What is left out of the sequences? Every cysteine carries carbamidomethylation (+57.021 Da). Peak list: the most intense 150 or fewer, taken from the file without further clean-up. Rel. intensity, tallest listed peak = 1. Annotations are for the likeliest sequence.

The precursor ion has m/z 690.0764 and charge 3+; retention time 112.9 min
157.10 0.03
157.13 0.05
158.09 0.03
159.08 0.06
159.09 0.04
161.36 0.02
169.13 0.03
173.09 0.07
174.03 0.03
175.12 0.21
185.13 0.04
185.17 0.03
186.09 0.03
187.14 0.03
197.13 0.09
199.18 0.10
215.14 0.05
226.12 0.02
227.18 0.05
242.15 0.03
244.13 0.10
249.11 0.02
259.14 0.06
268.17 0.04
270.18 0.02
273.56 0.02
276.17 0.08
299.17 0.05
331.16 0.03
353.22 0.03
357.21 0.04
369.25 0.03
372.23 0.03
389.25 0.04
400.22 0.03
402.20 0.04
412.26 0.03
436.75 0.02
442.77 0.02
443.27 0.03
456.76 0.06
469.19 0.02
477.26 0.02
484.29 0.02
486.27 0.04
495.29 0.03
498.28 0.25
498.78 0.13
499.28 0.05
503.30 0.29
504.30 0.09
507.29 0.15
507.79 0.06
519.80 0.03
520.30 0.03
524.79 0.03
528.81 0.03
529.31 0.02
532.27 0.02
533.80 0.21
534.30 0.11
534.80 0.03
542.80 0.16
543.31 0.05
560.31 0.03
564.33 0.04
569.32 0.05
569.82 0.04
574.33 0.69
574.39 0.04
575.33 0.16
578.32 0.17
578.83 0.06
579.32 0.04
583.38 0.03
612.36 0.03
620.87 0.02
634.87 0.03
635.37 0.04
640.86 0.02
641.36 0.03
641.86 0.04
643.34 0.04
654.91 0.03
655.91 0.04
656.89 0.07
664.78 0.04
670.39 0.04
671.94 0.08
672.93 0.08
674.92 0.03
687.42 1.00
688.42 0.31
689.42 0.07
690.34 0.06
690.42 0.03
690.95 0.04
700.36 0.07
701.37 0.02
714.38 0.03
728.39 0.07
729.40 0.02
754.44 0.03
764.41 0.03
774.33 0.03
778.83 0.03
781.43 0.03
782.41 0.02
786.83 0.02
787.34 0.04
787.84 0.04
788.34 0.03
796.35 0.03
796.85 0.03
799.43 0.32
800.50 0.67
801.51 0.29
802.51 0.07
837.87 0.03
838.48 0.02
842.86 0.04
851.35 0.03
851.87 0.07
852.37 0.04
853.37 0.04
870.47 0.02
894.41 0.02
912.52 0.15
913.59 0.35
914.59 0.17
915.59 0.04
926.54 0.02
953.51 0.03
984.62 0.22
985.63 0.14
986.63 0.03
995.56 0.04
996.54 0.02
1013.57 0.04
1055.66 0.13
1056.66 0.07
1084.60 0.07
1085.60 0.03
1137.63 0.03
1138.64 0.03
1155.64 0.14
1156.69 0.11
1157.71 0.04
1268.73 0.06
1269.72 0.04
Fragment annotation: 175.12 is y(1) +R | 276.17 is y(2) +T | 389.25 is y(3) +L | 503.30 is y(4) +N | 574.33 is y(5) +A | 687.42 is y(6) +I | 800.50 is y(7) +L | 913.59 is y(8) +L | 984.62 is y(9) +A | 1055.66 is y(10) +A | 159.08 is b(2) +AS | 402.20 is b(4) +DK | 643.34 is b(6) +QL | 700.36 is b(7) +G | 799.43 is b(8) +V | 400.22 is b(8)++ | 912.52 is b(9) +L | 456.76 is b(9)++ | 1013.57 is b(10) +T | 507.29 is b(10)++ | 1084.60 is b(11) +A | 542.80 is b(11)++ | 1155.64 is b(12) +A | 578.32 is b(12)++ | 1268.73 is b(13) +L | 634.87 is b(13)++ | 158.09 is y(1)-NH3 | 259.14 is y(2)-NH3 | 372.23 is y(3)-NH3 | 486.27 is y(4)-NH3 | 670.39 is y(6)-NH3 | 782.41 is b(8)-NH3 | 995.56 is b(10)-H2O | 996.54 is b(10)-NH3 | 498.28 is b(10)-H2O++ | 533.80 is b(11)-H2O++ | 1137.63 is b(12)-H2O | 569.32 is b(12)-H2O++ | 157.10 is int GV | 157.13 is int AL-CO | 173.09 is int TA | 185.13 is int AL | 186.09 is int AN | 187.14 is int LT-CO | 197.13 is int LT-H2O | 199.18 is int LL-CO | 215.14 is int LT | 227.18 is int LL | 242.15 is int QL | 244.13 is int DK | 270.18 is int LGV | 299.17 is int QLG | 331.16 is int SDK | 357.21 is int LTAA | 369.25 is int AALL | 412.26 is int LIAN | 498.78 is b(10)-H2O++ 13C | 499.28 is b(10)-H2O++ 13C2 | 504.30 is y(4) 13C | 507.79 is b(10)++ 13C | 534.30 is b(11)-H2O++ 13C | 534.80 is b(11)-H2O++ 13C2 | 543.31 is b(11)++ 13C | 569.82 is b(12)-H2O++ 13C | 575.33 is y(5) 13C | 578.83 is b(12)++ 13C | 579.32 is b(12)++ 13C2 | 635.37 is b(13)++ 13C | 688.42 is y(6) 13C | 689.42 is y(6) 13C2 | 701.37 is b(7) 13C | 801.51 is y(7) 13C | 802.51 is y(7) 13C2 | 914.59 is y(8) 13C | 915.59 is y(8) 13C2 | 985.63 is y(9) 13C | 986.63 is y(9) 13C2 | 1056.66 is y(10) 13C | 1085.60 is b(11) 13C | 1269.72 is b(13) 13C
Peptide: ASDKQLGVLTAALLIANLTR (confident)
Mods: none
Chemical formula: C91H162N26O28
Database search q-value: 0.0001
Protein's organism: Chlamydomonas reinhardtii
Neutral mass: 2067.207 Da
Residues whose order the peaks leave open: A1-S2, D3-K4, Q5-L6

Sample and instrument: Origin (species): Chlamydomonas reinhardtii. enzyme=trypsin. Measured on Orbitrap Exploris 480.